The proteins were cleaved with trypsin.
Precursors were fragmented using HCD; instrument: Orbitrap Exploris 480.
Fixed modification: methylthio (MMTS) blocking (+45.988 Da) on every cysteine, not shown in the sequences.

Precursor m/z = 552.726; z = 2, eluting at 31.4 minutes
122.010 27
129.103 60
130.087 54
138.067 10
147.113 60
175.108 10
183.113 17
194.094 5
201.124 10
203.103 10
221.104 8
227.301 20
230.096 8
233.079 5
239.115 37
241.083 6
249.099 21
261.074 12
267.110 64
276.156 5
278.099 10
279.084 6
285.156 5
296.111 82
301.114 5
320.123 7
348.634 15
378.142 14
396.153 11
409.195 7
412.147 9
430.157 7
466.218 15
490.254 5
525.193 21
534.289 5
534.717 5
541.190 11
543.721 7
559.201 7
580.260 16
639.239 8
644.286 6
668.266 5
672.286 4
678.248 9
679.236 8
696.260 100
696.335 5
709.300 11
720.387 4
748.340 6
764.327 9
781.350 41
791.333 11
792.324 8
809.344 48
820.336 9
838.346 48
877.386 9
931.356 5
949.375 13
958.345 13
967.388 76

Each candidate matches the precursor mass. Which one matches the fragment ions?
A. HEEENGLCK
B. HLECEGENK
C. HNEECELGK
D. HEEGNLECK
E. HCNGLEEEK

Answer: A
A count of matched b and y ions gives 17 for A, 3 for B, 3 for C, 9 for D and 4 for E.

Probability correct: 99%
Ion assignments: b6 696.260 | y2 296.111 | y8 967.388 | b2 267.110 | y1 147.113 | y1-H2O 129.103 | y1-NH3 130.087 | b7 809.344 | y7 838.346 | a7 781.350 | a2 239.115 | b4 525.193 | b2-H2O 249.099 | y5 580.260 | b6++ 348.634 | y4 466.218 | b3-H2O 378.142 | b8 958.345 | y8-H2O 949.375 | y6 709.300 | b7-H2O 791.333 | b3 396.153 | y2-H2O 278.099 | y7-H2O 820.336 | b6-H2O 678.248 | b7-NH3 792.324 | b6-NH3 679.236 | b5 639.239 | b5++ 320.123 | int EENG 430.157 | y3 409.195 | precursor-H2O++ 543.721 | y2-NH3 279.084 | a6 668.266 | int ENG 301.114 | int NGL 285.156